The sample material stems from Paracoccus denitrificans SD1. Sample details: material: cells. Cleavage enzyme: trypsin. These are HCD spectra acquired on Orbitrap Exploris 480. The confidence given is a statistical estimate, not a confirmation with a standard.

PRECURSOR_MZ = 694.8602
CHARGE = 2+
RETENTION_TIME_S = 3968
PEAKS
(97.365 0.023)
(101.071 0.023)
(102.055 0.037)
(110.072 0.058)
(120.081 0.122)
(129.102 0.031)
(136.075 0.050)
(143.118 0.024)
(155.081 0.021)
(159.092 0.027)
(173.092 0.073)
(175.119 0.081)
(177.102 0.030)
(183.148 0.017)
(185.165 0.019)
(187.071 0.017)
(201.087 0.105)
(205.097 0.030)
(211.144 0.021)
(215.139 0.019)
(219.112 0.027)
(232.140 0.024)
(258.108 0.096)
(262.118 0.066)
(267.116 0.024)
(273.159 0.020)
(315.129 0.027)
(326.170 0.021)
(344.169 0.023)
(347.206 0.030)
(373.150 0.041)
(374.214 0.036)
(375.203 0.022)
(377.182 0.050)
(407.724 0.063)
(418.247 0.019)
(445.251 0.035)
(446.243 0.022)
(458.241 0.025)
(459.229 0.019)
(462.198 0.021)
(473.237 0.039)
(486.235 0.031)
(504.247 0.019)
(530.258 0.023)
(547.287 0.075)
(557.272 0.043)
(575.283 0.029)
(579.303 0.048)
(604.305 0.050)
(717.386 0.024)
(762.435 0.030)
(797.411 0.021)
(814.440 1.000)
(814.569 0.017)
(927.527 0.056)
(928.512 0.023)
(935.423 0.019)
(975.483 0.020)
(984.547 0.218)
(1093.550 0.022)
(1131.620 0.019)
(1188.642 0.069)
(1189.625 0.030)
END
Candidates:
1. AEGFGLPLTEAAGR, 0.99
Formula: C61H97N17O20
Monoisotopic mass: 1387.7096 Da
Precursor mass error: -2.7 ppm
Protein's organism: Paracoccus denitrificans
Measured neutral mass: 1387.706 Da
Annotated peaks:
175.12 → y_1
232.14 → y_2
374.21 → y_4
604.31 → y_6
717.39 → y_7
814.44 → y_8
407.72 → y_8^2
927.53 → y_9
984.55 → y_10
1131.62 → y_11
1188.64 → y_12
201.09 → b_2
258.11 → b_3
462.20 → b_5
575.28 → b_6
486.24 → y_5-NH3
797.41 → y_8-NH3
557.27 → b_6-H2O
173.09 → a_2
547.29 → a_6
177.10 → internal GF-CO
183.15 → internal LP-CO
187.07 → internal EG
205.10 → internal GF
211.14 → internal LP
215.14 → internal LT
262.12 → internal GFG
375.20 → internal GFGL
102.06 → imm(E)
120.08 → imm(F)